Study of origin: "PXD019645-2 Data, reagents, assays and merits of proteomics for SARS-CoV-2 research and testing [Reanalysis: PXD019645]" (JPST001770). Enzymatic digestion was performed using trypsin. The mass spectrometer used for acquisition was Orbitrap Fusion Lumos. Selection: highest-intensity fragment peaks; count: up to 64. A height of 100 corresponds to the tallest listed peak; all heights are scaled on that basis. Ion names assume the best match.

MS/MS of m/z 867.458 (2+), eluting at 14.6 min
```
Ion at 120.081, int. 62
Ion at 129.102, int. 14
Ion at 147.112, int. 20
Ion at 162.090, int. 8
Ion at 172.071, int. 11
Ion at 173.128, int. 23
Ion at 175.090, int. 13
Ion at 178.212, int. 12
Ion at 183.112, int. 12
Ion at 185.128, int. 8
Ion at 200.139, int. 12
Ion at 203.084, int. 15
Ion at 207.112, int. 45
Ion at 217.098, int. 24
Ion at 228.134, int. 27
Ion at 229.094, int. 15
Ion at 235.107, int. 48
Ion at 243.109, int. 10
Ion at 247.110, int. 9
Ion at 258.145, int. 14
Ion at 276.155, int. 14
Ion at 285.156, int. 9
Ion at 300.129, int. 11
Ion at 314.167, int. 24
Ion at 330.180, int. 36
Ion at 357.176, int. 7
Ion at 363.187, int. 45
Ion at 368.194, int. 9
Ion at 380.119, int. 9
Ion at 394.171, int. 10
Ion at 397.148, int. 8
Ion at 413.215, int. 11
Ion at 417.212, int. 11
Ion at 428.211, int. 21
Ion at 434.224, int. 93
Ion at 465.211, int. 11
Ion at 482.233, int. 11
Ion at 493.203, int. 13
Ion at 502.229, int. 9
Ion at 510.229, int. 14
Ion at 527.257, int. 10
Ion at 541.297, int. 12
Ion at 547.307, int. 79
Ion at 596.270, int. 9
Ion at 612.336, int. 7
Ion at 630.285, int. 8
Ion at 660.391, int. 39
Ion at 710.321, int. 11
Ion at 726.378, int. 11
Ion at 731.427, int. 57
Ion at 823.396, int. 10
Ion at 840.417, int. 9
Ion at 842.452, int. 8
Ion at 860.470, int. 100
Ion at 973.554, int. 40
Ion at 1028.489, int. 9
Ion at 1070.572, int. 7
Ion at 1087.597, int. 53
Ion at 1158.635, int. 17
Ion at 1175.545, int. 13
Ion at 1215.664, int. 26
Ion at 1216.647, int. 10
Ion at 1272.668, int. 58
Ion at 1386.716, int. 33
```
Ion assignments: y1 at 147.11, y2 at 276.16, y3 at 363.19, y4 at 434.22, y5 at 547.31, y6 at 660.39, y7 at 731.43, y8 at 860.47, y9 at 973.55, y10 at 1087.60, y11 at 1158.64, y12 at 1215.66, y13 at 1272.67, y14 at 1386.72, b2 at 235.11, y1-H2O at 129.10, y2-H2O at 258.15, y8-H2O at 842.45, y10-NH3 at 1070.57, b2-H2O at 217.10, b3-H2O at 330.18, b5-NH3 at 502.23, b7-NH3 at 630.29, a2 at 207.11, NG internal at 172.07, AI internal at 185.13, LN-CO internal at 200.14, LN internal at 228.13, NGG internal at 229.09, GAN internal at 243.11, LNG internal at 285.16, NGGA internal at 300.13, NIE internal at 357.18, ANIE internal at 428.21, F immonium at 120.08
Sequences that fit:
1. FSLNGGANIEAIIASEK | confident
Mods: none
Formula: C76H124N20O26
Cleavages seen: 15 of 16